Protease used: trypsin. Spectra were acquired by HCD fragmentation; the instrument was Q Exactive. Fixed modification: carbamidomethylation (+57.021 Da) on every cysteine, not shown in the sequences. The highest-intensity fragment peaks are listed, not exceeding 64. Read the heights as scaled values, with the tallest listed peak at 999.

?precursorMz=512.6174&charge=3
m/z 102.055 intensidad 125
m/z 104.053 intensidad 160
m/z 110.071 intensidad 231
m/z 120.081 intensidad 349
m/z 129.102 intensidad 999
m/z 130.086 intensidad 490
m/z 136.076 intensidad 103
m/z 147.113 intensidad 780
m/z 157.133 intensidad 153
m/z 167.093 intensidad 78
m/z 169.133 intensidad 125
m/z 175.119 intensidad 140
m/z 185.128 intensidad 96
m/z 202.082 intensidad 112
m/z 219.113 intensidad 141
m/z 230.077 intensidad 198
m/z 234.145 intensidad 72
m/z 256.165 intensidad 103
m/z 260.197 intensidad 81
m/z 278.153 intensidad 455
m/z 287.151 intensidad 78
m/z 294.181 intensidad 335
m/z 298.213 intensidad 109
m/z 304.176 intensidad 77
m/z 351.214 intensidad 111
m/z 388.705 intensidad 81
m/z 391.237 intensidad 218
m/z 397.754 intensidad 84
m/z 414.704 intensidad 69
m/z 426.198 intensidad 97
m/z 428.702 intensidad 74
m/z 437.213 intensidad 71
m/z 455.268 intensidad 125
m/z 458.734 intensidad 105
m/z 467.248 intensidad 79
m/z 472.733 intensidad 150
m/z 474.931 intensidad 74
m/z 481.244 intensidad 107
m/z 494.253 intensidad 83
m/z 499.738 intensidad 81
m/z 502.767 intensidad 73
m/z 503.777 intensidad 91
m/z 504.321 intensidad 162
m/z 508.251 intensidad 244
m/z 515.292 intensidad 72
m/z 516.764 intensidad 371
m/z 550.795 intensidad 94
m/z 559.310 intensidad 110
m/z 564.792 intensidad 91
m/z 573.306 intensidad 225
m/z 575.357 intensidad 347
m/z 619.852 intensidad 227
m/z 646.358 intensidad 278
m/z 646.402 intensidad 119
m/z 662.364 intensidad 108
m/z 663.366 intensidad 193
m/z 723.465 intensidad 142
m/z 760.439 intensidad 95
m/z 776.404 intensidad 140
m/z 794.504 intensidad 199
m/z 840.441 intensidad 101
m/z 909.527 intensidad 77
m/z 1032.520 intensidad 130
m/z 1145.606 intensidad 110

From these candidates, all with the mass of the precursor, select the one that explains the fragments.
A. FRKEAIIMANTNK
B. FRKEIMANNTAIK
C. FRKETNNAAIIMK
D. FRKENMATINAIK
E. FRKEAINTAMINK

The answer is FRKETNNAAIIMK, option C.

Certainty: 99%
Peak labels:
102.055  immonium E
104.053  immonium M
120.081  immonium F
129.102  y1-H2O
130.086  y1-NH3
147.113  y1
157.133  internal AI-CO
185.128  internal AI
256.165  internal AAI
278.153  y2
287.151  b2-NH3
298.213  internal AII
304.176  b2
388.705  b6²⁺
391.237  y3
437.213  b7-NH3²⁺
472.733  b8-NH3²⁺
481.244  b8²⁺
504.321  y4
508.251  b9-NH3²⁺
515.292  internal RKET
516.764  b9²⁺
564.792  b10-NH3²⁺
573.306  b10²⁺
575.357  y5
662.364  b5
760.439  y7
776.404  b6
1032.520  b9
1145.606  b10